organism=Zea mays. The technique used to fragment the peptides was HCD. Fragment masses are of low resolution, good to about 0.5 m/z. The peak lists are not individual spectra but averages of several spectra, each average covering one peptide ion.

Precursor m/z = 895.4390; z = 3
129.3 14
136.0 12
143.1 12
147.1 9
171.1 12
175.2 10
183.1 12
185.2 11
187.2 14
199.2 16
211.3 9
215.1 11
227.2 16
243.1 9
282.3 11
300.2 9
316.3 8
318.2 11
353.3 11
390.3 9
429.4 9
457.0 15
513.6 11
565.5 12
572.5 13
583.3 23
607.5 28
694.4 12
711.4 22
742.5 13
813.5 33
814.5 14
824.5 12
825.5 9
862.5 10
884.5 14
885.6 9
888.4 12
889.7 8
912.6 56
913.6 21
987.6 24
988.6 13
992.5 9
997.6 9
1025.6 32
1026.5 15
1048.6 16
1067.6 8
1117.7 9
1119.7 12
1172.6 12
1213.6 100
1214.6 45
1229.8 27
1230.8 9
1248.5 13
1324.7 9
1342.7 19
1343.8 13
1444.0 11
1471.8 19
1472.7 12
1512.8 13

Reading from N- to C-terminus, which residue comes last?
K, lysine.

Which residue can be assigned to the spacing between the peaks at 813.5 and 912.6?
The difference is 99.1, which corresponds to valine (V), residue mass 99.1.

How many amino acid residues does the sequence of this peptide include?
The peptide has 23 residues.

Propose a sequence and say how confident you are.
ANRDDGLAVLFGLEPEYLQC(+57.02)FEK
Match confidence: 99%

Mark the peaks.
  1213.6 y9
  912.6 b9
  1214.6 y9+i
  813.5 b8
  1025.6 b10
  1229.8 b12
  987.6 y7
  583.3 y4
  711.4 y5
  913.6 b9+i
  1471.8 b14
  1342.7 y10
  1026.5 b10+i
  457.0 b9²⁺
  814.5 b8+i
  884.5 a9
  1343.8 y10+i
  572.5 b5
  1512.8 y12
  988.6 y7+i
  742.5 b7
  824.5 y6
  694.4 y5-NH3
  1472.7 b14+i
  513.6 b10²⁺
  1324.7 y10-H2O
  1230.8 b12+i
  997.6 a10
  889.7 precursor-H2O³⁺

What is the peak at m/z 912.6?
The peak at m/z 912.6 is b9: the first 9 residues (ANRDDGLAV), charge 1+.

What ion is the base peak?
The ion at m/z 1213.6 is y9, corresponding to the last 9 residues (PEYLQCFEK), charge 1+.

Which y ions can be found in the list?
y4, y5, y6, y7, y9, y10 and y12.